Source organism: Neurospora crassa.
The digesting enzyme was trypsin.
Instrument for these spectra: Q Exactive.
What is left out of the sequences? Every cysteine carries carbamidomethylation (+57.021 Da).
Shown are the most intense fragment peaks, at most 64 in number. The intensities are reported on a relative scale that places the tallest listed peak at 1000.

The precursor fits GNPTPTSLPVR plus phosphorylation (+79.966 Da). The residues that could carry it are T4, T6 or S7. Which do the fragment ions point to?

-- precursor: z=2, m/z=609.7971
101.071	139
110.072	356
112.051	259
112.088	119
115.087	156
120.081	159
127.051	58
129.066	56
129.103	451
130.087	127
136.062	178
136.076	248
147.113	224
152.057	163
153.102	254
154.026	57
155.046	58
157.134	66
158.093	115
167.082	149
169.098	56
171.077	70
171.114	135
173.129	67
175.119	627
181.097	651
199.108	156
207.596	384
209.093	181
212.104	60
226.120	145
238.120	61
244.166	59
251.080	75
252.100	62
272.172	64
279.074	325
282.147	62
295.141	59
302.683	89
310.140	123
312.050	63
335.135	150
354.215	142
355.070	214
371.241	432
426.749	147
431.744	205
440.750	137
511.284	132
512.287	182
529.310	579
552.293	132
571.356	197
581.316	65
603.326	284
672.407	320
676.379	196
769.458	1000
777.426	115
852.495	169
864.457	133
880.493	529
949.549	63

Localized to T4: GNPT[+79.9663]PTSLPVR. The assignment to T4 agrees with y(6) at 672.407 and y(7) at 769.458, while the assignment to T6 does not. y(5) at 571.356, y(6) at 672.407 and y(7) at 769.458 can be matched with the modification on T4, but not with it on S7.

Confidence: 99%
Peak assignments: 112.088: imm(R-NH3), 155.046: b(2)-NH3, 158.093: y(1)-NH3, 175.119: y(1), 252.100: b(3)-NH3, 354.215: y(3)-NH3, 371.241: y(3), 426.749: y(8)-H3PO4 2+, 571.356: y(5), 672.407: y(6), 769.458: y(7), 852.495: y(8)-H3PO4, 949.549: y(9)-H3PO4